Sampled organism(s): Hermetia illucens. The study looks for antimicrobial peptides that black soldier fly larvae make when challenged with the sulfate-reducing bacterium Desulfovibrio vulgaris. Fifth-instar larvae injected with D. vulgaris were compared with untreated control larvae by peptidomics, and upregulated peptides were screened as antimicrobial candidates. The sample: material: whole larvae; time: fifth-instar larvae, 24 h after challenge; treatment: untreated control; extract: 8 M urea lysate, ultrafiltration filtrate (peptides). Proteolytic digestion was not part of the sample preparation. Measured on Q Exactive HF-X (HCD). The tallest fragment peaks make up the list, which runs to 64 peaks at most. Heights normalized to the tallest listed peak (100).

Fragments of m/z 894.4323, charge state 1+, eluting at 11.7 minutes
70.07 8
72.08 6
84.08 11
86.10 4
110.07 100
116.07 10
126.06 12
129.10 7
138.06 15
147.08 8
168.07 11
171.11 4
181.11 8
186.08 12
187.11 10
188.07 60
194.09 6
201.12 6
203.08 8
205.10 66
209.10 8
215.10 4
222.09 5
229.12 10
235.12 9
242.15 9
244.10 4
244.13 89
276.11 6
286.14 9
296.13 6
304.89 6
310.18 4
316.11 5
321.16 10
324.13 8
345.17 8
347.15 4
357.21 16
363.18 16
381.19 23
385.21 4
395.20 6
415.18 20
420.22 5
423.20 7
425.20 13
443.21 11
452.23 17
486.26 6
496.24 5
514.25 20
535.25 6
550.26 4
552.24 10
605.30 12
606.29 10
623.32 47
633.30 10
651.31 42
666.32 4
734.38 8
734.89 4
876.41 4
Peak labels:
147.08 → y1
244.13 → y2
381.19 → y3
452.23 → y4
666.32 → y6
229.12 → b2
443.21 → b4
514.25 → b5
651.31 → b6
363.18 → y3-H2O
425.20 → b4-H2O
496.24 → b5-H2O
633.30 → b6-H2O
201.12 → a2
486.26 → a5
623.32 → a6
876.41 → prec-H2O
181.11 → internal AH-CO
187.11 → internal VD-CO
209.10 → internal AH
215.10 → internal VD
235.12 → internal HP
286.14 → internal VDA
324.13 → internal DAH
385.21 → internal VVDA
423.20 → internal VDAH
70.07 → imm(P)
72.08 → imm(V)
110.07 → imm(H)
Top candidate: EVVDAHPQ (prob. 0.99)
Molecular formula: C38H59N11O14 | Theoretical neutral mass: 893.4243 Da | Error: +0.8 ppm | Bonds covered: 5 of 7 | From protein: Larval cuticle protein A2B (HERILL_LOCUS6310, A0A7R8YT67) | Organism: Hermetia illucens